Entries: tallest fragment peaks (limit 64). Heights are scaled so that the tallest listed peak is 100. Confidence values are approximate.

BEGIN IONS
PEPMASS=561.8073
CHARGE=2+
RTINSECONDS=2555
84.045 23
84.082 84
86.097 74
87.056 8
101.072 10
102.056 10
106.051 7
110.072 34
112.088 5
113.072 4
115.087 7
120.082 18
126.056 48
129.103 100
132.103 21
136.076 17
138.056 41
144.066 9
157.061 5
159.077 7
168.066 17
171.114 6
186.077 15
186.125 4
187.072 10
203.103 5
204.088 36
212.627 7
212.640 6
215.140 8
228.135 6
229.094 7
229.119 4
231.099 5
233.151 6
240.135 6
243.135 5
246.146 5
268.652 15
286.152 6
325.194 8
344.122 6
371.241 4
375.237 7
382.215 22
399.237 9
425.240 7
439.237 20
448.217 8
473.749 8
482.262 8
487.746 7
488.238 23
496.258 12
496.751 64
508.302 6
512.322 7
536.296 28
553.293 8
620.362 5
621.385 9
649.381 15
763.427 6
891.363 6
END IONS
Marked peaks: y1 at 132.103; y2 at 246.146; b2 at 286.152; b3 at 399.237; b4 at 536.296; b4++ at 268.652; b5 at 649.381; b5++ at 325.194; b6 at 763.427; b6++ at 382.215; b7++ at 439.237; b8++ at 496.258; y2-H2O at 228.135; y2-NH3 at 229.119; b8-NH3++ at 487.746; a3 at 371.241; a4 at 508.302; a5 at 621.385; precursor-NH3++ at 553.293; E-H2O immonium at 84.045; L/I immonium at 86.097; N immonium at 87.056; E immonium at 102.056; H immonium at 110.072; R-NH3 immonium at 112.088
Best candidate: RELHLNNNL
Confidence: secure
Close rivals: none
Calculated monoisotopic mass: 1121.5942 Da
Precursor mass error: +5.2 ppm
Share of listed intensity explained: 36%
Bond coverage: 7 of 8
Organism: Homo sapiens
Observed mass: 1121.600 Da

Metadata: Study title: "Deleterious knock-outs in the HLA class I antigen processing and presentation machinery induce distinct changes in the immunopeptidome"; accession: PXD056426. The analysed material came from Homo sapiens. Sample details: strain: HAP1; material: cultured cells; extract: HLA class I immunopeptides (W6/32 immunoprecipitation). These peptides were analyzed without prior protease digestion. Instrument = Q Exactive HF; fragmentation = HCD.